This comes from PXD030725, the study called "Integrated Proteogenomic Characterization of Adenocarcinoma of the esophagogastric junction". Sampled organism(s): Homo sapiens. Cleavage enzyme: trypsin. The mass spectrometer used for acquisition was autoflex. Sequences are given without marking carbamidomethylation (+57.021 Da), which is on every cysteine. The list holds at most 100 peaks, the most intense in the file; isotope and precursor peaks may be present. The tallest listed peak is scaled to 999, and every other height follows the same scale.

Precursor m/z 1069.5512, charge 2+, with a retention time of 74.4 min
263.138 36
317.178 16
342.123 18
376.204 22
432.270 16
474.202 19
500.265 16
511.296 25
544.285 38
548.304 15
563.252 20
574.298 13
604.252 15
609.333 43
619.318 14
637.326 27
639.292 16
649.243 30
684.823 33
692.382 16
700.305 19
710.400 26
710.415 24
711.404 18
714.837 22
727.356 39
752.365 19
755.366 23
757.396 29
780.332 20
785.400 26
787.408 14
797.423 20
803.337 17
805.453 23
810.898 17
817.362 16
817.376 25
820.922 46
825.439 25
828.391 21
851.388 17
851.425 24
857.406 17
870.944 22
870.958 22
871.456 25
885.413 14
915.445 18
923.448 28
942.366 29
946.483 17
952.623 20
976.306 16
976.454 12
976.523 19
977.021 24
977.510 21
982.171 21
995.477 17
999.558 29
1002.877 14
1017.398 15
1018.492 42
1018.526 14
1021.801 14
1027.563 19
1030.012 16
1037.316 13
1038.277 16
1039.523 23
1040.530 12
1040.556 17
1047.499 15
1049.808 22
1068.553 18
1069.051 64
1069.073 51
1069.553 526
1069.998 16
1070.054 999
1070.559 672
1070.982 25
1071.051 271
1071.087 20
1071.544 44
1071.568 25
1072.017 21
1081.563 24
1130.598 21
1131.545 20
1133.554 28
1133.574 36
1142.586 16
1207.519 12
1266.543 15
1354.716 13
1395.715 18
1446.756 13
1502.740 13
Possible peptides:
1) GELVTHFLTTDVDSLSYLK: good
Molecular formula: C97H152N22O32; Theoretical neutral mass: 2137.0943 Da; Explained intensity: 60%; Protein's organism: Homo sapiens; Precursor neutral mass: 2137.088 Da
Ions assigned: 1070.054 prec++ 13C, 1070.559 prec++ 13C2, 1069.553 prec++, 1071.051 prec++ 13C3, 609.333 a6, 637.326 b6, 825.439 y7, 710.415 y6, 977.021 y17++ 13C, 1081.563 b10-H2O, 1039.523 y9, 976.523 y17++, 500.265 b5, 619.318 b6-H2O, 1354.716 y12, 1040.530 y9 13C